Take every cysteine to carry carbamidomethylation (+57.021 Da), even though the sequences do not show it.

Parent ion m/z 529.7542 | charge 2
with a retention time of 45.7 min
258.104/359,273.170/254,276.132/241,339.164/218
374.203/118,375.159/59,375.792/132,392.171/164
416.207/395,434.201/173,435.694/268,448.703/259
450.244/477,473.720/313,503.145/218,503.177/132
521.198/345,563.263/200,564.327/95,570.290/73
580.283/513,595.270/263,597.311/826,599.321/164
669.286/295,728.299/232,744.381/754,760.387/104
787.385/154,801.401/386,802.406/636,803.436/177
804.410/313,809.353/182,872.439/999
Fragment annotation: 450.244 is y4 | 597.311 is y5 +F | 744.381 is y6 +F | 801.401 is y7 +G | 872.439 is y8 +A | 258.104 is b3 +DAA | 580.283 is y5-NH3 | 276.132 is internal AGF
Leading candidate: DAAGFFGAFR
Estimated confidence: near certain
Formula: C50H67N13O13 | Calculated monoisotopic mass: 1057.4981 Da | Precursor error: -4.0 ppm | Explained intensity: 43% | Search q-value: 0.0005 | Protein: Dihydrofolate synthase/folylpolyglutamate synthase (CCNA_03655, A0A0H3CDY1)

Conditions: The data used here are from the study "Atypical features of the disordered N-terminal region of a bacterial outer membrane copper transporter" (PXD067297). Species of origin: Caulobacter vibrioides NA1000. Conditions of this sample: strain: NA1000; medium: PYE. For digestion, trypsin was used. Instrument for these spectra: timsTOF Pro.